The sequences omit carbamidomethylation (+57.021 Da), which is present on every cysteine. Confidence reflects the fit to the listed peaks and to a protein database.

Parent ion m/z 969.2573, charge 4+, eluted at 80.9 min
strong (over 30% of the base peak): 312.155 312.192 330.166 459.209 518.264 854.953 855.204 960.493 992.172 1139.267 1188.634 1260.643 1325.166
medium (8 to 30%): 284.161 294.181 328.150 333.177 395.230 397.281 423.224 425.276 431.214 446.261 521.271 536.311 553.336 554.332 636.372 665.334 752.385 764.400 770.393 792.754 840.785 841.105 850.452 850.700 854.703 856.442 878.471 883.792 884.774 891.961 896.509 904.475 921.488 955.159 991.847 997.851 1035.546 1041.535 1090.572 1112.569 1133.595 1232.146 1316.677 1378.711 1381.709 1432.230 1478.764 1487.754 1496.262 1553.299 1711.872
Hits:
1. DTIEPTLLQTLEGSPVFLHAGPFANIAHGSNSIIADK - very high, 99%
Monoisotopic mass: 3872.9949 Da | Cleavages seen: 20 of 36 | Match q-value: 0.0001 | Taxon: Psylliodes chrysocephalus | Residues the ladder does not order: D1-I3, P5-L7, P15-V16, F17-L18, G21-N25, G29-I33, A35-K37
Fragment assignments: 284.161 -> int SPV; 294.181 -> int PTL-H2O; 312.155 -> b3-H2O; 312.192 -> int PTL; 328.150 -> int EPT; 330.166 -> b3; 333.177 -> y3; 425.276 -> int PTLL; 431.214 -> a4; 446.261 -> y4; 459.209 -> b4; 521.271 -> y10++; 553.336 -> int PTLLQ; 752.385 -> b7-H2O; 770.393 -> b7; 792.754 -> y23+++; 840.785 -> y25+++; 856.442 -> y17++; 883.792 -> y26+++; 891.961 -> y18++; 904.475 -> y9; 921.488 -> y27+++; 955.159 -> y28+++; 960.493 -> y19++; 997.851 -> y29+++; 1035.546 -> y30+++; 1041.535 -> y10; 1090.572 -> y21++; 1112.569 -> b10; 1139.267 -> y33+++; 1188.634 -> y23++; 1232.146 -> y24++; 1260.643 -> y25++; 1316.677 -> b25-NH3++; 1325.166 -> b25++; 1381.709 -> b26++; 1432.230 -> y28++; 1487.754 -> y29-NH3++; 1496.262 -> y29++; 1711.872 -> y17

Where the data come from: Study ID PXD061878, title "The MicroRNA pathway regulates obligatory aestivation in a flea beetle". Sample from Psylliodes chrysocephalus. Sample details: material: whole body, adult females (pool of 4). Digestion was done with trypsin. Acquisition: HCD on Q Exactive.